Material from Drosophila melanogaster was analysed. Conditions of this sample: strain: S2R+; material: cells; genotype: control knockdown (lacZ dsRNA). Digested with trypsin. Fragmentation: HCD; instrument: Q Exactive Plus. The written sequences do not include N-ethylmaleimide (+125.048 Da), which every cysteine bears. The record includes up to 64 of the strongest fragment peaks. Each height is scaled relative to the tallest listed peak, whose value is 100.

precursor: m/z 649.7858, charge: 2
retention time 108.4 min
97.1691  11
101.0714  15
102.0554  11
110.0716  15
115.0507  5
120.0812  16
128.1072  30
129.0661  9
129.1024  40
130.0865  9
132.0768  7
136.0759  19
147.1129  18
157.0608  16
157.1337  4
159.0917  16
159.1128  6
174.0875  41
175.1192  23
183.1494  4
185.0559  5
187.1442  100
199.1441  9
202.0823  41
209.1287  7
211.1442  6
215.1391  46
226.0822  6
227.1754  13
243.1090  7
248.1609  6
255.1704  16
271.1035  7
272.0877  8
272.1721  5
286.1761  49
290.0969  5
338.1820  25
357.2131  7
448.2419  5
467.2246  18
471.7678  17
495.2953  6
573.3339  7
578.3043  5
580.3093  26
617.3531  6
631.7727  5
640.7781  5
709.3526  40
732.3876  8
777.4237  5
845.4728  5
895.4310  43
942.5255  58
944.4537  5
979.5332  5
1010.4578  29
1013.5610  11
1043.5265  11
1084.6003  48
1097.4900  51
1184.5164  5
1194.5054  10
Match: NSSDWEIEYR
Estimated confidence: 99%
Elemental formula: C56H79N15O21 | Monoisotopic mass: 1297.5575 Da | Share of listed intensity explained: 37% | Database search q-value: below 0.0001 | Stretches of unproven order: none
Marked peaks:
175.1192  y1 +R
338.1820  y2 +Y
467.2246  y3 +E
580.3093  y4 +I
709.3526  y5 +E
895.4310  y6 +W
1010.4578  y7 +D
1097.4900  y8 +S
1184.5164  y9 +S
202.0823  b2 +NS
185.0559  b2-NH3
271.1035  b3-H2O
272.0877  b3-NH3
174.0875  a2
640.7781  prec-H2O 2+
290.0969  internal-SSD
102.0554  imm(E)
136.0759  imm(Y)
159.0917  imm(W)